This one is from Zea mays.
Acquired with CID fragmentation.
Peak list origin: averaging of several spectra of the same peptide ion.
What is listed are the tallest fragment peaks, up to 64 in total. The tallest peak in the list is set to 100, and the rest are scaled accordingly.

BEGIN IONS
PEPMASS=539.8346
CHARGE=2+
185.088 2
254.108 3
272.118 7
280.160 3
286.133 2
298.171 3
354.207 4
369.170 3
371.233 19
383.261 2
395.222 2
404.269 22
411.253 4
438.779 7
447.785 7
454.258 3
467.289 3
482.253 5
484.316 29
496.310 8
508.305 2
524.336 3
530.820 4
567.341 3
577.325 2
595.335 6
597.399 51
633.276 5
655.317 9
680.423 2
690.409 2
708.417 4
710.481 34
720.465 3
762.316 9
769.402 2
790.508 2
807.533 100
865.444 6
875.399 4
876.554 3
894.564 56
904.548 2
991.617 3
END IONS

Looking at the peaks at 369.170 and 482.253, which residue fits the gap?
The difference is 113.083, which corresponds to leucine or isoleucine (L/I), residue mass 113.084.

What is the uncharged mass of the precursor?
1077.655 Da, the result of (m/z minus 1.00728) times 2.

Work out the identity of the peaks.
[(185.088, "b(2)"), (254.108, "b(3)-H2O"), (272.118, "b(3)"), (280.160, "internal-SPL-H2O"), (298.171, "internal-SPL"), (354.207, "y(3)-NH3"), (369.170, "b(4)"), (371.233, "y(3)"), (395.222, "internal-PSPL"), (404.269, "y(7) 2+"), (411.253, "internal-SPLL"), (438.779, "y(8)-H2O 2+"), (447.785, "y(8) 2+"), (454.258, "a(5)"), (467.289, "y(4)-NH3"), (482.253, "b(5)"), (484.316, "y(4)"), (496.310, "y(9) 2+"), (508.305, "internal-PSPLL"), (530.820, "prec-H2O 2+"), (567.341, "a(6)"), (577.325, "b(6)-H2O"), (595.335, "b(6)"), (597.399, "y(5)"), (680.423, "a(7)"), (690.409, "b(7)-H2O"), (708.417, "b(7)"), (710.481, "y(6)"), (790.508, "y(7)-NH3"), (807.533, "y(7)"), (876.554, "y(8)-H2O"), (894.564, "y(8)"), (991.617, "y(9)")]

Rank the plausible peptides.
SPSPLLLPVR
How sure: secure
Next best: none found